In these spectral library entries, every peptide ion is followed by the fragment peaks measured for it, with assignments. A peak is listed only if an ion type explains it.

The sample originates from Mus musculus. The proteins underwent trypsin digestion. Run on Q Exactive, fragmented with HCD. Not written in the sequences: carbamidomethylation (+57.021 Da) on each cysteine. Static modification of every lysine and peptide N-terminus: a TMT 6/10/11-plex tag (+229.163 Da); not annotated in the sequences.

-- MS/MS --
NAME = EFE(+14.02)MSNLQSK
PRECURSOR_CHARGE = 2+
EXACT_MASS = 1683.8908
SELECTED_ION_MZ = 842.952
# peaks
	230.170   100 tag ion
	331.218   27 a1
	359.213   47 b1
	376.276   20 y1
	463.308   27 y2
	478.286   14 a2
	506.281   34 b2
	574.342   4 y3-17
	591.367   21 y3
	621.345   10 a3
	649.339   40 b3
	704.451   10 y4
	752.384   7 a4
	780.379   17 b4
	818.494   8 y5
	839.414   4 a5
	849.405   5 b5-18
	867.412   18 b5
	905.523   14 y6
	953.463   7 a6
	963.443   4 b6-18
	981.455   30 b6
	1036.564   10 y7
	1066.546   5 a7
	1094.542   13 b7
	1179.624   6 y8
	1222.599   7 b8
	1223.586   4 b8 M+1
	1326.701   5 y9
Estimated confidence: high

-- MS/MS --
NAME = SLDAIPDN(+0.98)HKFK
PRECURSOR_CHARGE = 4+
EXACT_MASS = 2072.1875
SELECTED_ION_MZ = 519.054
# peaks
	110.071   12 H immonium
	230.170   42 tag ion
	317.203   5 b1
	376.277   12 y1
	430.287   8 b2
	440.805   14 y3^2
	448.928   6 y7^3
	509.335   23 y4^2
	523.345   16 y2
	545.314   100 b3
	566.849   10 y5^2
	588.356   9 a4
	616.351   63 b4
	624.362   12 y6^2
	663.881   3 y7-18^2
	672.888   50 y7^2
	701.439   3 a5
	729.436   13 b5
Estimated confidence: very high